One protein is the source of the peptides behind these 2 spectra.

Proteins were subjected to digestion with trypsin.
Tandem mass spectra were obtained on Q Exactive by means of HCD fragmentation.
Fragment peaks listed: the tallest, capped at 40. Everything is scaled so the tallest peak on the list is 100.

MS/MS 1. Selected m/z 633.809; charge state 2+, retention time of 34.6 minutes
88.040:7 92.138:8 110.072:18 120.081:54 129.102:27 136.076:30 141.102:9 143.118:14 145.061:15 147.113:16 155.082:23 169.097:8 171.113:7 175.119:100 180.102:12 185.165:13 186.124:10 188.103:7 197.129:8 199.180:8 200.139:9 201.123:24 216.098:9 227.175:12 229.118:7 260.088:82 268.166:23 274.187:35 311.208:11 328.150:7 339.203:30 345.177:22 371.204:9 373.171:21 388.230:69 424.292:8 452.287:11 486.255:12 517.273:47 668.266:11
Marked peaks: 175.119 -> y1 +R, 274.187 -> y2 +V, 388.230 -> y3 +N, 517.273 -> y4 +E, 668.266 -> y5 +C[Trioxidation], 145.061 -> b2 +SG, 260.088 -> b3 +D, 373.171 -> b4 +I, 486.255 -> b5 +L, 371.204 -> y3-NH3, 345.177 -> a4, 199.180 -> int. IL-CO, 201.123 -> int. DI-CO, 227.175 -> int. IL, 229.118 -> int. DI, 88.040 -> D immonium
Proposed sequence: SGDILLC[Trioxidation]ENVR (90%)

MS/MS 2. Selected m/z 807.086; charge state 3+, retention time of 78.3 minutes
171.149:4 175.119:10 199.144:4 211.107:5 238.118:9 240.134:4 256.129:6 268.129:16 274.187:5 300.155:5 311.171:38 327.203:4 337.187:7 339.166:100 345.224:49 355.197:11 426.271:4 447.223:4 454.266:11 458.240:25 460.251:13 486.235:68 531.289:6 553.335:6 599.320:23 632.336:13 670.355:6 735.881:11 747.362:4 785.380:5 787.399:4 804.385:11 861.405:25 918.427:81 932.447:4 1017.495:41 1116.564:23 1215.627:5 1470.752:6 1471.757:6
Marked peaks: 175.119 -> y1 +R, 274.187 -> y2 +V, 345.224 -> y3 +A, 460.251 -> y4 +N[Deamidated], 531.289 -> y5 +A, 632.336 -> y6 +T, 747.362 -> y7 +D, 804.385 -> y8 +G, 861.405 -> y9 +G, 918.427 -> y10 +G, 1017.495 -> y11 +V, 1116.564 -> y12 +V, 1215.627 -> y13 +V, 1470.752 -> y16 +PGT, 735.881 -> y16²⁺, 211.107 -> b2-NH3, 268.129 -> b3-NH3, 339.166 -> b4-NH3, 486.235 -> b5-NH3, 599.320 -> b6-NH3, 670.355 -> b7-NH3, 785.380 -> b8-NH3, 932.447 -> b9-NH3, 171.149 -> int. VV-CO, 199.144 -> int. VV, 238.118 -> int. PGT-H2O, 256.129 -> int. PGT, 300.155 -> int. LAD, 355.197 -> int. PGTV, 447.223 -> int. FLAD, 454.266 -> int. PGTVV, 553.335 -> int. PGTVVV, 1471.757 -> y16 iso1
Proposed sequence: QVGAFLADFPGTVVVGGGDTAN[Deamidated]AVR (99%)

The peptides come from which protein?
Phosphoglycerate kinase (pgk, B5Y8I0, Coprothermobacter proteolyticus).

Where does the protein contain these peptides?
SGDILLCENVR (109-119), QVGAFLADFPGTVVVGGGDTANAVR (332-356).

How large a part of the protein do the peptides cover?
Coverage 9% (36/393 residues).